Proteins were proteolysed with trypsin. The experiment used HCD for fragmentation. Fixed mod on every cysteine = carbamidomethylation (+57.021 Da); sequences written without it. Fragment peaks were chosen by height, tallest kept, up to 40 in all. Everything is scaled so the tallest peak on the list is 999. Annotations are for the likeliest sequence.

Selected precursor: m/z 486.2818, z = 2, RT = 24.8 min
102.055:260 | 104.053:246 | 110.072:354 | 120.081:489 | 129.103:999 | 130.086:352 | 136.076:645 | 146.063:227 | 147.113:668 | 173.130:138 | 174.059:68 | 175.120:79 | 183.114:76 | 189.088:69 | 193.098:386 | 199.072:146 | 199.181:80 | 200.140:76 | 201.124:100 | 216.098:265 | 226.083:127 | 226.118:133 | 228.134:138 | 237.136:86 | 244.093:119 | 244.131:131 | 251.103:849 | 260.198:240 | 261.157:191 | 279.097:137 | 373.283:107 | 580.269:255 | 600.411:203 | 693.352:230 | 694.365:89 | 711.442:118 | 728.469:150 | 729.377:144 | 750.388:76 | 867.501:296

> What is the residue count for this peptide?
8 amino acid residues.

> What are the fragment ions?
102.06 E immonium
129.10 y_1-H2O
130.09 y_1-NH3
147.11 y_1
216.10 a_2
226.08 b_2-H2O
244.09 b_2
260.20 y_2
373.28 y_3
600.41 y_5
711.44 y_6-NH3
728.47 y_6

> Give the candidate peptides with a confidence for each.
NEQLNLIK
Conf.: 0.99
Also possible: none close

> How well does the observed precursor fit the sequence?
From the calculated m/z, 486.2796, an error of +4.4 ppm follows.